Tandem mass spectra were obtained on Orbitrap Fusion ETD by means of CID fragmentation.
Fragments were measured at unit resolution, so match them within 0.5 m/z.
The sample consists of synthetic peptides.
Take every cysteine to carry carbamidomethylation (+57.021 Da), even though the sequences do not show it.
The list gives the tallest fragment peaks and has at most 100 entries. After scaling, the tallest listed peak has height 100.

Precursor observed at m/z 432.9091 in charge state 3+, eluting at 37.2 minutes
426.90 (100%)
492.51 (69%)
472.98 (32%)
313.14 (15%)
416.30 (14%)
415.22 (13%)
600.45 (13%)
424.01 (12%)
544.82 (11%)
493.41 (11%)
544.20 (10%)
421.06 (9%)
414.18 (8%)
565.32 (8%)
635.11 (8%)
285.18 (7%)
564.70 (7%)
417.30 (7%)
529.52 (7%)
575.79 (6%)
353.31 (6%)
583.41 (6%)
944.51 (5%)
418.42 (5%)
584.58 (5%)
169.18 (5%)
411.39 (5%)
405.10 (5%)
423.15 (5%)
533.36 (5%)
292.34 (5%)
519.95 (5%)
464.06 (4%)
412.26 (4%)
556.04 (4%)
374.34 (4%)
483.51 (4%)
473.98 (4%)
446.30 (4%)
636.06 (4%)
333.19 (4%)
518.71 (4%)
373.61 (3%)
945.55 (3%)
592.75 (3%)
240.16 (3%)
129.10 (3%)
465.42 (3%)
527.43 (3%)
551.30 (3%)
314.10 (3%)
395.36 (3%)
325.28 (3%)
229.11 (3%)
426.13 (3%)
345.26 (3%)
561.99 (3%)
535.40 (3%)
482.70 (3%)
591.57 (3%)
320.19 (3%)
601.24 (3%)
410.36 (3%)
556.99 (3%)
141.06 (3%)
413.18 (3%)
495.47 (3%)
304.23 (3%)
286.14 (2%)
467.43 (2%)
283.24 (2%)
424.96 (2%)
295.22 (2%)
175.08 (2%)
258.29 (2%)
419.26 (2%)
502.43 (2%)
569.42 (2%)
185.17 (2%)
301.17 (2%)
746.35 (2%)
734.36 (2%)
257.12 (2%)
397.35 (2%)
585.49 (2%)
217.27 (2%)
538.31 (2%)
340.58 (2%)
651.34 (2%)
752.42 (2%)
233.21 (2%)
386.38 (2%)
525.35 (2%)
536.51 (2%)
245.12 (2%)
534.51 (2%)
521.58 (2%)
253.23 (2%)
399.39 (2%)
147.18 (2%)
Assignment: PAALPTYHLWK (high, 99%)
Modified residues: none | Molecular formula: C64H93N15O14 | Calculated mass: 1295.7026 Da | Matched intensity: 18% | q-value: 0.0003 | Precursor neutral mass: 1295.705 Da | Peptide ends: one end was not made by the enzyme | Order not shown by the fragments: none
Fragment assignments: y1 147.18, y2 333.19, y3 446.30, y4 583.41, y5 746.35, y6^2 424.01, y7 944.51, y7^2 472.98, y10^2 600.45, b2 169.18, b3 240.16, b4 353.31, b6 551.30, y6-18^2 415.22, y7+i 945.55